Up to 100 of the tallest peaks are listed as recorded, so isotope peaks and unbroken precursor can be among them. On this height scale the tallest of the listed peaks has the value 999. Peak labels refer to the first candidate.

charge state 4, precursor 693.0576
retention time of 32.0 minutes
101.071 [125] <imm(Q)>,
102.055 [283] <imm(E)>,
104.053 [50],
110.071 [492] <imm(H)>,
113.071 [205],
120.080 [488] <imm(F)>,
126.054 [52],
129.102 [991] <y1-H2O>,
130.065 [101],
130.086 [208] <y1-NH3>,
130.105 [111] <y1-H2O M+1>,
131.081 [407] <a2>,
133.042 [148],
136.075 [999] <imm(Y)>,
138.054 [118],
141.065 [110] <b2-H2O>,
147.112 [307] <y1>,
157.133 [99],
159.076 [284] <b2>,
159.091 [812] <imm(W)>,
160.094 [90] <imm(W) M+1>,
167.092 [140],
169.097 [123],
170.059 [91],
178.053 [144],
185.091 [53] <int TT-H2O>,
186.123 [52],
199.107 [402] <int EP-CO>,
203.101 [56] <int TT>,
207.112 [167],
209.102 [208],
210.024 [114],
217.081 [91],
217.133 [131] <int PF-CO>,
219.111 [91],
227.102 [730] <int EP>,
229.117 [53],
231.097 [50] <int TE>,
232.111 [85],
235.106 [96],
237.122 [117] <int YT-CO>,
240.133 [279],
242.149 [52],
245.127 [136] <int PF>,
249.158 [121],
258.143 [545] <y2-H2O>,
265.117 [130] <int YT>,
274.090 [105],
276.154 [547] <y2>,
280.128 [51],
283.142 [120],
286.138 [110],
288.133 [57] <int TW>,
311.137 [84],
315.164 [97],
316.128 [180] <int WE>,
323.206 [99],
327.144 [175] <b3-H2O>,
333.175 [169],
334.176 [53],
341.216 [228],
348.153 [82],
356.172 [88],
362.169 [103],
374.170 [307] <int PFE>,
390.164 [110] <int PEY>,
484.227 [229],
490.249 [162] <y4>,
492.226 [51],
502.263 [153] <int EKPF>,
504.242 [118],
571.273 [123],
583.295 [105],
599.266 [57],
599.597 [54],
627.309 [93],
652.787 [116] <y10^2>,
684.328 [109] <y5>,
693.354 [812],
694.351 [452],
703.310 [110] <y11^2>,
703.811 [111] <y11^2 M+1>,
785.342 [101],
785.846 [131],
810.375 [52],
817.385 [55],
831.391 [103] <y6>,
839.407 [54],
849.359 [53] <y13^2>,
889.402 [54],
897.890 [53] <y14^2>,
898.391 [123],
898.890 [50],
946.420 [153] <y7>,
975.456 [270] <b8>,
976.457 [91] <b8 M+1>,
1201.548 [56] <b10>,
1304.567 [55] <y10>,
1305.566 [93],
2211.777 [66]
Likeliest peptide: GTWEKPFEPEYTTEQDFH[Carbamidomethyl]VDEK, moderate
Observed mass: 2768.201 Da

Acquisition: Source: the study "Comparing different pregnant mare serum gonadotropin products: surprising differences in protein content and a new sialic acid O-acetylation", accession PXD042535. The sample originates from Equus caballus. The sample: material: pregnant mare serum gonadotropin product; product: company A. Protein digestion was performed with trypsin. Instrument | Q Exactive.